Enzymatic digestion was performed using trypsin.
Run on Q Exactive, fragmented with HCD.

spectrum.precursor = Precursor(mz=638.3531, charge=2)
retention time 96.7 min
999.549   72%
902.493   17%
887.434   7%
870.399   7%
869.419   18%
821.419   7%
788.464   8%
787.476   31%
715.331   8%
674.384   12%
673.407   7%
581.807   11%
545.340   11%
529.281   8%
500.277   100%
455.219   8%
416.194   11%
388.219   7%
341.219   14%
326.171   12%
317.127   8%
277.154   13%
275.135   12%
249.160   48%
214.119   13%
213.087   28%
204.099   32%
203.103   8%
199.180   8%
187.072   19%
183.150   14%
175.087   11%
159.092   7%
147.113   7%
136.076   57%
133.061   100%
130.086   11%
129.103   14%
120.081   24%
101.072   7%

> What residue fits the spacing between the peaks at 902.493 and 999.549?
Difference 97.056, in line with proline (P) (residue mass 97.053).

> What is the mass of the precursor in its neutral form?
1274.692 Da, calculated as (m/z − 1.00728) × 2.

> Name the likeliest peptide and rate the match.
IYPDLESVIAR (confidence 0.99)

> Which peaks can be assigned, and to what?
ion	m/z
immonium Y	136.076
internal PD	213.087
a2	249.160
b2	277.154
internal PDL	326.171
y9^2	500.277
y5	545.340
y10^2	581.807
y6	674.384
y7	787.476
y8	902.493
y9	999.549

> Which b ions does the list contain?
b2.

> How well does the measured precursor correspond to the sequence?
The deviation from the calculated m/z of 638.3508 is +3.6 ppm.

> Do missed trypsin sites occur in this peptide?
None.

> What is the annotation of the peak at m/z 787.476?
At m/z 787.476 the ion is y7, which denotes the last 7 residues (LESVIAR), charge 1+.